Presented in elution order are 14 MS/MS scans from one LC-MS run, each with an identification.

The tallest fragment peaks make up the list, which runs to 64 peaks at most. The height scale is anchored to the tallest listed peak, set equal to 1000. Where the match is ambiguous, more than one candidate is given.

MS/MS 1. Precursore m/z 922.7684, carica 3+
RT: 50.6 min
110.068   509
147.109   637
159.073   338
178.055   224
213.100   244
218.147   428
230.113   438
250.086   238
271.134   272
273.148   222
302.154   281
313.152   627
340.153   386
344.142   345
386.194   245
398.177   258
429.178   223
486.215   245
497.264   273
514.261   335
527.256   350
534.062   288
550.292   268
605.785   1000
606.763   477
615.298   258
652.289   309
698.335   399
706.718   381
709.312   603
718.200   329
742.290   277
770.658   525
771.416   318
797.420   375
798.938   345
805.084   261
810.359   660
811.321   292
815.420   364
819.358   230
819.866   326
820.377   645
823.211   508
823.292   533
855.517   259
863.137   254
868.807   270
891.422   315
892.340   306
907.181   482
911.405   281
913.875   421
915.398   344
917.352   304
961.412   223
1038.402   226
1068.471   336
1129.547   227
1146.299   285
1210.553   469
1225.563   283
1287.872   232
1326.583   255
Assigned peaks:
* 218.147 = y2 +AK
* 652.289 = y6
* 709.312 = y7 +G
* 810.359 = y8 +T
* 911.405 = y9 +T
* 1210.553 = y12 +PTT
* 605.785 = y12++
* 819.358 = y16++
* 230.113 = b3 +SAA
* 514.261 = b7
* 615.298 = b8 +T
* 815.420 = b10 +TV
* 1129.547 = b13 +ADQ
* 698.335 = b9-H2O
* 797.420 = b10-H2O
* 313.152 = internal PNT
* 819.866 = y16++ isotope
Assignment: SAAAGGVTTVADQPNTDPTTTTGDGFDAK (confidence 90%)

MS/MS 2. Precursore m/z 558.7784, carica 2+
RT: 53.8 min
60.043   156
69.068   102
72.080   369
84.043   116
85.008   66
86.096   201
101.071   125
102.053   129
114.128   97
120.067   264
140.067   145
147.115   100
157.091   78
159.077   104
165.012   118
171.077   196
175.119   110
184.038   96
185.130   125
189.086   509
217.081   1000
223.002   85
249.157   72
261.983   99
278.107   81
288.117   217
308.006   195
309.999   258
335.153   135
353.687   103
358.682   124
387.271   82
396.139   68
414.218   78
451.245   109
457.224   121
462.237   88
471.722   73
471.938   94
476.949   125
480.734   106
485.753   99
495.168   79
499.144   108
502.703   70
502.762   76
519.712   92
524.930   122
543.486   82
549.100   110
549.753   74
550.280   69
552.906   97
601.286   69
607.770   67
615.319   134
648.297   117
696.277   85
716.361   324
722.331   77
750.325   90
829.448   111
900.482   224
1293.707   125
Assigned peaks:
* 147.115 = y1 +K
* 615.319 = y5
* 716.361 = y6 +T
* 358.682 = y6++
* 829.448 = y7 +L
* 900.482 = y8 +A
* 217.081 = b2 +SE
* 288.117 = b3 +A
* 722.331 = b7
* 189.086 = a2
* 550.280 = precursor-NH3++
* 86.096 = imm. L/I
Assignment: SEALTGYFTK (confidence 90%)

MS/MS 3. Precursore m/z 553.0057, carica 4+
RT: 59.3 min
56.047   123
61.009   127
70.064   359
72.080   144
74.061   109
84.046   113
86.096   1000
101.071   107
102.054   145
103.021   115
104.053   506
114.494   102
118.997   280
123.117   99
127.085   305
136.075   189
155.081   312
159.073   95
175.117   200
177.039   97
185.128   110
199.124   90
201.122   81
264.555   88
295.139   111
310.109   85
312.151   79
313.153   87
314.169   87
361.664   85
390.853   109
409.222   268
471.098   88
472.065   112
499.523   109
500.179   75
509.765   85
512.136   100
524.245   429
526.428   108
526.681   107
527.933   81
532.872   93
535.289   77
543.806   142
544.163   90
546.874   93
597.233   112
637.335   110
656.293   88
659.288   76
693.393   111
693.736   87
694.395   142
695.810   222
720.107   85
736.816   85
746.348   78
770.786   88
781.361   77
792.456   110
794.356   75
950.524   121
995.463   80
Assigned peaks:
* 175.117 = y1 +R
* 409.222 = y3 +YA
* 524.245 = y4 +D
* 637.335 = y5 +I
* 695.810 = y12++
* 102.054 = a1
* 70.064 = imm. P
* 72.080 = imm. V
* 84.046 = imm. E-H2O
* 86.096 = imm. L/I
* 104.053 = imm. M
* 136.075 = imm. Y
Assignment: EYEGGIAVGSHDPEMIDYAR (confidence 90%)

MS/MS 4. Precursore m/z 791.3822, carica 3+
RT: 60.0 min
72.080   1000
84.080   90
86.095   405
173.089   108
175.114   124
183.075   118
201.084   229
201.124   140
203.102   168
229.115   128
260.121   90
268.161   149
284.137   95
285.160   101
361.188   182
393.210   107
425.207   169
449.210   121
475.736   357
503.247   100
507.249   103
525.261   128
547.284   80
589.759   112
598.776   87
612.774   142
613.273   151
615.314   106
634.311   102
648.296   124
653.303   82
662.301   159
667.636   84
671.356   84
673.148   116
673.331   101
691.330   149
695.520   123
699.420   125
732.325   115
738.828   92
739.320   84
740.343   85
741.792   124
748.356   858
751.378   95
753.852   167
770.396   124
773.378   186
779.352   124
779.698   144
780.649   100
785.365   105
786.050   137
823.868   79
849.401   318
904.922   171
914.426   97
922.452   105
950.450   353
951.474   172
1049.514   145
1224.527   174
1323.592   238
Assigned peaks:
* 361.188 = y3 +GER
* 547.284 = y5 +SV
* 634.311 = y6 +S
* 691.330 = y7 +G
* 748.356 = y8 +G
* 849.401 = y9 +T
* 425.207 = y9++
* 950.450 = y10 +T
* 475.736 = y10++
* 1049.514 = y11 +V
* 525.261 = y11++
* 201.084 = b2 +EA
* 1224.527 = b11
* 612.774 = b11++
* 1323.592 = b12 +V
* 662.301 = b12++
* 673.331 = y7-H2O
* 615.314 = y13-H2O++
* 183.075 = b2-H2O
* 740.343 = b7-H2O
* 653.303 = b12-H2O++
* 173.089 = a2
* 785.365 = precursor-H2O+++
* 201.124 = internal VT
* 203.102 = internal TT
* 229.115 = internal DL
* 260.121 = internal TTG
* 72.080 = imm. V
* 86.095 = imm. L/I
* 613.273 = b11++ isotope
Assignment: EAIESDLDHDVVVTTGGSSVGER (confidence 90%)

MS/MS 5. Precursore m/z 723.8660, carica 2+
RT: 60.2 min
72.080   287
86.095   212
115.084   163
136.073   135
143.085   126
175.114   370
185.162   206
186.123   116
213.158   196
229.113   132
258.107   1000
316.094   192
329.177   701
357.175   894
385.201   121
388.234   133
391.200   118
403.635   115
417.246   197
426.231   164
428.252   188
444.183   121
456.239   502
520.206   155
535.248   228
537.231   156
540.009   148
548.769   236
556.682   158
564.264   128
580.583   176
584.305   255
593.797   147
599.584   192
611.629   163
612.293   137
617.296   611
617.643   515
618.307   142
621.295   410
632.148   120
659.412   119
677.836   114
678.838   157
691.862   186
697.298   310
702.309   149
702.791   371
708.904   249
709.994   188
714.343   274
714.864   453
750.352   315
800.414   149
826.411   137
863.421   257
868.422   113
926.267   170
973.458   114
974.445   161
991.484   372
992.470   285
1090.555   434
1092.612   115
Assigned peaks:
* 417.246 = y3 +LER
* 621.295 = y5 +GM[Oxidation]
* 750.352 = y6 +E
* 863.421 = y7 +L
* 991.484 = y8 +Q
* 1090.555 = y9 +V
* 258.107 = b3 +AAD
* 357.175 = b4 +V
* 456.239 = b5 +V
* 584.305 = b6 +Q
* 973.458 = y8-H2O
* 974.445 = y8-NH3
* 115.084 = a2
* 691.862 = precursor-CH4SO++
* 714.864 = precursor-H2O++
* 72.080 = imm. V
* 86.095 = imm. L/I
Assignment: AADVVQLEGM[Oxidation]LER (confidence 99%)

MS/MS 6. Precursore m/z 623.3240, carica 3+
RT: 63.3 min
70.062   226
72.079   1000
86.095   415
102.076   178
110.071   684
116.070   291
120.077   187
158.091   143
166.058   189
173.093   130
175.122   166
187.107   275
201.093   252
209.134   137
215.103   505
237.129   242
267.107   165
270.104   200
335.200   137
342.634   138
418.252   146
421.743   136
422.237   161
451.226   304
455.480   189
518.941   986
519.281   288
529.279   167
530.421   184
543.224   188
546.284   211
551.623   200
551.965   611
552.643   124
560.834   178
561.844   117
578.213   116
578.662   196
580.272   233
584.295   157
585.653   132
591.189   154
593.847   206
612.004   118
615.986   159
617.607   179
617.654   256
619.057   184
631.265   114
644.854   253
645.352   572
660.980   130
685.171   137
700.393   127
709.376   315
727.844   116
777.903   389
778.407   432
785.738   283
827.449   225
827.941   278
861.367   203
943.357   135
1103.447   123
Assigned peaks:
* 175.122 = y1 +R
* 421.743 = y7++
* 644.854 = y11++
* 709.376 = y12++ +E
* 777.903 = y13++ +H
* 518.941 = y13+++
* 827.449 = y14++ +V
* 551.965 = y14+++
* 215.103 = b2 +DV
* 451.226 = b4 +VH
* 580.272 = b5 +E
* 158.091 = y1-NH3
* 187.107 = a2
* 617.654 = precursor-NH3+++
* 72.079 = imm. V
* 86.095 = imm. L/I
* 110.071 = imm. H
* 778.407 = y13++ isotope
Assignment: DVVHEFAVEEIRPTAR (confidence 90%)

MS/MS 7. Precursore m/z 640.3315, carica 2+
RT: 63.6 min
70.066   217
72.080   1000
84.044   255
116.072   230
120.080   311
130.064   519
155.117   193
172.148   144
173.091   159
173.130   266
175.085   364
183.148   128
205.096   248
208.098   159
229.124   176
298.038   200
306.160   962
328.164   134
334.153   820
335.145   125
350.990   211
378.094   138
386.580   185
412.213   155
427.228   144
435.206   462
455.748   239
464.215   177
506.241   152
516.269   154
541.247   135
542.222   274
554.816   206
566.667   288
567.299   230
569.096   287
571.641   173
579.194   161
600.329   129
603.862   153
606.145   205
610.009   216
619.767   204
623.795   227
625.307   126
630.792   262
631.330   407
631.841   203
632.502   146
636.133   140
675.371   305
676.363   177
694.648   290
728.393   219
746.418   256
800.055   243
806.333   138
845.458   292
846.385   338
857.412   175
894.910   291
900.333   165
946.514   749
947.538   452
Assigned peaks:
* 675.371 = y6
* 746.418 = y7 +A
* 845.458 = y8 +V
* 946.514 = y9 +T
* 334.153 = b2 +FW
* 435.206 = b3 +T
* 600.329 = y5-H2O
* 728.393 = y7-H2O
* 516.269 = b4-H2O
* 306.160 = a2
* 631.330 = precursor-H2O++
* 72.080 = imm. V
* 84.044 = imm. E-H2O
* 120.080 = imm. F
Assignment: FWTVAGTELQK (confidence 85%)

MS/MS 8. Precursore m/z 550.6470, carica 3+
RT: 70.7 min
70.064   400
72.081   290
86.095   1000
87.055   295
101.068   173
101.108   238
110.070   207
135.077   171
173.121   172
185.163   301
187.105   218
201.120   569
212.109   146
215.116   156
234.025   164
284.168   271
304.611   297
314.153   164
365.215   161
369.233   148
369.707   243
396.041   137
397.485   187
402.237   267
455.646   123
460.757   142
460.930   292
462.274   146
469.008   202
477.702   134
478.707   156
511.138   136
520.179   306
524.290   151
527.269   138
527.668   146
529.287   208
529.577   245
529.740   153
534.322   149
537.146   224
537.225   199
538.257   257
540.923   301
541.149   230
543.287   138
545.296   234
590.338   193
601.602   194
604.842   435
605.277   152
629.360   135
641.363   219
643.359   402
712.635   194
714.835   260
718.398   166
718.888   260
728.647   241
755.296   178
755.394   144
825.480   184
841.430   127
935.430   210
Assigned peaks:
* 284.168 = y2 +HK
* 825.480 = y7
* 641.363 = b5
* 369.707 = b6++ +P
* 460.757 = b8-H2O++
* 70.064 = imm. P
* 72.081 = imm. V
* 86.095 = imm. L/I
* 101.108 = imm. K
* 110.070 = imm. H
Assignment: LREELPSLESLVHK (confidence 90%)

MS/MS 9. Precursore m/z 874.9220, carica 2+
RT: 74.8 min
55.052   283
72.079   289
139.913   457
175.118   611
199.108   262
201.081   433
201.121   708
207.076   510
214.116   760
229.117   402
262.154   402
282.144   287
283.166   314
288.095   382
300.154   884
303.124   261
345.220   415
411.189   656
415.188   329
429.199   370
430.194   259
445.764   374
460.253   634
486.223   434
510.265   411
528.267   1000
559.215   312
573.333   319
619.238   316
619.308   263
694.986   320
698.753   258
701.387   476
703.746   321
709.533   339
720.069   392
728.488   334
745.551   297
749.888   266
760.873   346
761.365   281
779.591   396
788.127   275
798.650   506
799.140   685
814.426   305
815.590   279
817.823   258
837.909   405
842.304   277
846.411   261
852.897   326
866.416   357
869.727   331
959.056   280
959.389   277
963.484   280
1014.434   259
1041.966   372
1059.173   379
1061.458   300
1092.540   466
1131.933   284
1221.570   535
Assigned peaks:
* 175.118 = y1 +R
* 345.220 = y3 +GL
* 460.253 = y4 +D
* 573.333 = y5 +L
* 701.387 = y6 +Q
* 963.484 = y8 +DF
* 1092.540 = y9 +E
* 1221.570 = y10 +E
* 760.873 = y13++ +AEV
* 229.117 = b2 +EV
* 300.154 = b3 +A
* 429.199 = b4 +E
* 528.267 = b5 +V
* 282.144 = b3-H2O
* 411.189 = b4-H2O
* 510.265 = b5-H2O
* 201.121 = a2
* 866.416 = precursor-NH3++
* 72.079 = imm. V
Assignment: EVAEVEEDFQLDGLR (confidence 99%)

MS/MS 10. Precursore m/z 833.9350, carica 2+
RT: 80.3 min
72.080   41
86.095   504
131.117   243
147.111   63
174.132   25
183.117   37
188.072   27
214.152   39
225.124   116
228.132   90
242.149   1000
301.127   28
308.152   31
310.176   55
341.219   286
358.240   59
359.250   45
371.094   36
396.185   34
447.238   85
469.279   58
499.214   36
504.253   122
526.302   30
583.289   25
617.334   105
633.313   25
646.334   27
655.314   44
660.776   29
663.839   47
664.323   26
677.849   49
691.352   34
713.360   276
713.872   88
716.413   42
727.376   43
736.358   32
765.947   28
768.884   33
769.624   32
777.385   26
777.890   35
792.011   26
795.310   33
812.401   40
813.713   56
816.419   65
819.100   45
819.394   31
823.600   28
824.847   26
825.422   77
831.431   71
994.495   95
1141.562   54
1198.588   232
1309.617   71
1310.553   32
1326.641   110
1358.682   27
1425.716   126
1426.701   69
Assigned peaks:
* 147.111 = y1 +K
* 310.176 = y2 +Y
* 447.238 = y3 +H
* 504.253 = y4 +G
* 617.334 = y5 +L
* 716.413 = y6 +V
* 831.431 = y7 +D
* 994.495 = y8 +Y
* 1141.562 = y9 +F
* 1198.588 = y10 +G
* 1326.641 = y11 +Q
* 663.839 = y11++
* 1425.716 = y12 +V
* 713.360 = y12++
* 777.385 = y13++ +Q
* 242.149 = b2 +LQ
* 341.219 = b3 +V
* 469.279 = b4 +Q
* 526.302 = b5 +G
* 1309.617 = y11-NH3
* 655.314 = y11-NH3++
* 768.884 = y13-NH3++
* 225.124 = b2-NH3
* 819.394 = b7-NH3
* 214.152 = a2
* 825.422 = precursor-NH3++
* 228.132 = internal QV
* 301.127 = internal HY
* 72.080 = imm. V
* 86.095 = imm. L/I
* 777.890 = y13++ isotope
Assignment: LQVQGFYDVLGHYK (confidence 99%)

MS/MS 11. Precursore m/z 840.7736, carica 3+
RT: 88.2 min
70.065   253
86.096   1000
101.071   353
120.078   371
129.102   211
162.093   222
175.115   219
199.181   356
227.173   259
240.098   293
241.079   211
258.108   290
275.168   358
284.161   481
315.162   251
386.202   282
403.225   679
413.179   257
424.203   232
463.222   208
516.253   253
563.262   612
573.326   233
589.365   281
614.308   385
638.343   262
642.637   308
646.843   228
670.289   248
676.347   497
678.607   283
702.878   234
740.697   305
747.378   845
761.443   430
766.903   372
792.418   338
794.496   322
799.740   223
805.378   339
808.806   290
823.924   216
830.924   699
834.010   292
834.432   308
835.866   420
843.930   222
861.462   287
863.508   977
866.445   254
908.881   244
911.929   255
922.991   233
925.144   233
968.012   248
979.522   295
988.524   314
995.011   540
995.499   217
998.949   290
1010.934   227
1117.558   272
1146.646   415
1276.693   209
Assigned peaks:
* 275.168 = y2 +QK
* 403.225 = y3 +Q
* 563.262 = y4 +C[Carbamidomethyl]
* 676.347 = y5 +I
* 747.378 = y6 +A
* 988.524 = y8 +QL
* 1117.558 = y9 +E
* 227.173 = b2 +IL
* 863.508 = b8
* 1146.646 = b10 +PW
* 638.343 = b11++ +E
* 766.903 = b13++ +QE
* 830.924 = b14++ +Q
* 922.991 = b16++ +LA
* 979.522 = b17++ +I
* 129.102 = y1-H2O
* 386.202 = y3-NH3
* 614.308 = y10-H2O++
* 199.181 = a2
* 240.098 = internal EQ-H2O
* 258.108 = internal EQ
* 413.179 = internal PWE
* 70.065 = imm. P
* 86.096 = imm. L/I
* 101.071 = imm. Q
* 120.078 = imm. F
Assignment: ILIAHPAFPWEQEQLAIC[Carbamidomethyl]QQK (confidence 99%)

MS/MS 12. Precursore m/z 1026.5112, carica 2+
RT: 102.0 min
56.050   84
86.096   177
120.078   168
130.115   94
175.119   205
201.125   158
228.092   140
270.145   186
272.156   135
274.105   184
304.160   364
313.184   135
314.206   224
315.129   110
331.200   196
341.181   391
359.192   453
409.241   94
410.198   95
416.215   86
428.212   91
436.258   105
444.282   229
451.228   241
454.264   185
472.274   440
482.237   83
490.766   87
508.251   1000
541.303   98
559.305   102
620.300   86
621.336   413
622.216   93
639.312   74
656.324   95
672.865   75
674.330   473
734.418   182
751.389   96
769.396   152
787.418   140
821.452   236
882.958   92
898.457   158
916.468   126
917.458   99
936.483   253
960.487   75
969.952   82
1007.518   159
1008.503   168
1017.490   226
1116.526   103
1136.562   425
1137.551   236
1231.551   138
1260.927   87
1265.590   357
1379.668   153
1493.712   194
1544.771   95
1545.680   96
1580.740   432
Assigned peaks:
* 175.119 = y1 +R
* 304.160 = y2 +E
* 451.228 = y3 +F
* 508.251 = y4 +G
* 621.336 = y5 +I
* 734.418 = y6 +L
* 821.452 = y7 +S
* 936.483 = y8 +D
* 1007.518 = y9 +A
* 1136.562 = y10 +E
* 1265.590 = y11 +E
* 1493.712 = y13 +DL
* 1580.740 = y14 +S
* 969.952 = y18++
* 201.125 = b2 +LS
* 359.192 = b4 +SA
* 472.274 = b5 +L
* 559.305 = b6 +S
* 674.330 = b7 +D
* 787.418 = b8 +L
* 916.468 = b9 +E
* 1116.526 = b11 +EA
* 1231.551 = b12 +D
* 1544.771 = b15 +SLI
* 917.458 = y17-H2O++
* 270.145 = b3-H2O
* 341.181 = b4-H2O
* 454.264 = b5-H2O
* 541.303 = b6-H2O
* 656.324 = b7-H2O
* 769.396 = b8-H2O
* 898.457 = b9-H2O
* 331.200 = a4
* 444.282 = a5
* 1017.490 = precursor-H2O++
* 274.105 = internal ADS
* 314.206 = internal SLI
* 86.096 = imm. L/I
Assignment: LSSALSDLEEADSLIGFER (confidence 99%)

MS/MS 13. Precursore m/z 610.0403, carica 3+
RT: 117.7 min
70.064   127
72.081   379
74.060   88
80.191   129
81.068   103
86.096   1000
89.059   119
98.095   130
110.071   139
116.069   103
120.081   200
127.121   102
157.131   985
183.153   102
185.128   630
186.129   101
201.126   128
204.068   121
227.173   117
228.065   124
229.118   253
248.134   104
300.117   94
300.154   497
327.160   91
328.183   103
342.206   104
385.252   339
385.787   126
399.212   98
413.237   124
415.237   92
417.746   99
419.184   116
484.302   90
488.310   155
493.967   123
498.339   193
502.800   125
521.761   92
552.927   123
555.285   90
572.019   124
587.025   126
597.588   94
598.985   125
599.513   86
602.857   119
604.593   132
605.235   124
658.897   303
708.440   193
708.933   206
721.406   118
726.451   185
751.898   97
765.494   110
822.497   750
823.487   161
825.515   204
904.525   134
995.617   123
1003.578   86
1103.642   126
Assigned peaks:
* 385.252 = y3 +PLR
* 498.339 = y4 +L
* 726.451 = y6 +DI
* 825.515 = y7 +V
* 995.617 = y9 +AV
* 658.897 = y12++ +IAH
* 708.440 = y13++ +V
* 822.497 = y15++ +DL
* 185.128 = b2 +AI
* 300.154 = b3 +D
* 413.237 = b4 +L
* 904.525 = b9
* 1003.578 = b10 +V
* 157.131 = a2
* 227.173 = internal IL
* 229.118 = internal ID
* 328.183 = internal DLV
* 70.064 = imm. P
* 72.081 = imm. V
* 86.096 = imm. L/I
* 110.071 = imm. H
Assignment: AIDLVIAHAVVDILPLR (confidence 99%)

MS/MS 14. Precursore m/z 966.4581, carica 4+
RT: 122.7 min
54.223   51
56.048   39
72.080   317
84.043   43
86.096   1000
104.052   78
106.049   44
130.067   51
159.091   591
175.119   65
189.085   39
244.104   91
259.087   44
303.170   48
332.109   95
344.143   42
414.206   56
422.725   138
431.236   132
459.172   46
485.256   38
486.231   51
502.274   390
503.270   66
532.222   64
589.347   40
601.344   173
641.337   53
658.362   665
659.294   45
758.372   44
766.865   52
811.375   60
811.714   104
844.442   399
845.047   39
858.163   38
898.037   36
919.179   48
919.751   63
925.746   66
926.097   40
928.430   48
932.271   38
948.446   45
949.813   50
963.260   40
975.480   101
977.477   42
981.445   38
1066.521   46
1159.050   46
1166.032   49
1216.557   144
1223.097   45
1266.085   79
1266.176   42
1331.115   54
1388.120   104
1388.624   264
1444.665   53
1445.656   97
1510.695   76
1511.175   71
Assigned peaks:
* 175.119 = y1 +R
* 431.236 = y3 +QQ
* 502.274 = y4 +A
* 601.344 = y5 +V
* 658.362 = y6 +G
* 844.442 = y7 +W
* 422.725 = y7++
* 975.480 = y8 +M
* 332.109 = b3 +SED
* 532.222 = b5 +LS
* 1159.050 = b21++
* 1216.557 = b22++ +D
* 811.375 = b22+++
* 1266.085 = b23++ +V
* 1388.120 = b25++ +ED
* 925.746 = b25+++
* 1444.665 = b26++ +L
* 414.206 = y3-NH3
* 641.337 = y6-NH3
* 189.085 = a2
* 344.143 = internal DVE
* 459.172 = internal DDVE
* 72.080 = imm. V
* 86.096 = imm. L/I
* 104.052 = imm. M
* 159.091 = imm. W
* 811.714 = b22+++ isotope
* 1388.624 = b25++ isotope
Assignment: SEDLSVALIDHILDEHDVEADDVEDLMWGVAQQR (confidence 90%)

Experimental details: Species: Haloferax mediterranei ATCC 33500. Recorded for this sample: strain: R-4 (ATCC 33500); material: membrane fraction (detergent micelles); genotype: wild type; treatment: anaerobic with 50 mM nitrate (denitrifying); time: 6 days anaerobic incubation; medium: 20% salt water with 0.5% yeast extract; extract: Triton X-100 solubilised membrane proteins; method: reversed-phase peptide LC, positive ESI QTOF, Auto MS/MS. Enzyme: trypsin. Fragmentation technique: CID.